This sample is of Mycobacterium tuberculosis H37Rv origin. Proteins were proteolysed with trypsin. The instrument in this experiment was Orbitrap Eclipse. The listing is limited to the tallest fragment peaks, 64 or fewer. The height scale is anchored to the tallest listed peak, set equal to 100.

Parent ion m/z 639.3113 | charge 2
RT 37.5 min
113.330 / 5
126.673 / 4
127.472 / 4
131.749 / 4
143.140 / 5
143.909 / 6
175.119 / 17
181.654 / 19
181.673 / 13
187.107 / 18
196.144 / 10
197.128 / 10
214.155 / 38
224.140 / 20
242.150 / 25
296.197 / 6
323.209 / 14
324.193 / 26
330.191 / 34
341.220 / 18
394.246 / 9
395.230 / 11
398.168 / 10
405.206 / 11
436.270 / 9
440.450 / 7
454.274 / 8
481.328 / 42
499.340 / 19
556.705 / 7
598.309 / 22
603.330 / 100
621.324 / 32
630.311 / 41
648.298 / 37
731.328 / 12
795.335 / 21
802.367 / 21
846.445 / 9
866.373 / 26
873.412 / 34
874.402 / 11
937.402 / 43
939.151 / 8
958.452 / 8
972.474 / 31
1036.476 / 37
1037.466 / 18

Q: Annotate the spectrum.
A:
| m/z | ion |
|---|---|
| 175.119 | y1+ +R |
| 405.206 | y3+ +TE |
| 648.298 | y6+ +GAD |
| 795.335 | y7+ +M[+15.9949] |
| 398.168 | y7++ |
| 866.373 | y8+ +A |
| 937.402 | y9+ +A |
| 1036.476 | y10+ +V |
| 242.150 | b2+ +QL |
| 341.220 | b3+ +V |
| 873.412 | b9+ |
| 802.367 | y8-CH4SO+ |
| 972.474 | y10-CH4SO+ |
| 224.140 | b2-H2O+ |
| 323.209 | b3-H2O+ |
| 324.193 | b3-NH3+ |
| 394.246 | b4-H2O+ |
| 395.230 | b4-NH3+ |
| 214.155 | a2+ |
| 630.311 | precursor-H2O++ |

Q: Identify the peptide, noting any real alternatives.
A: QLVAAM[+15.9949]GADTER
Probability: 0.99

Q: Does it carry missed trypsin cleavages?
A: None present.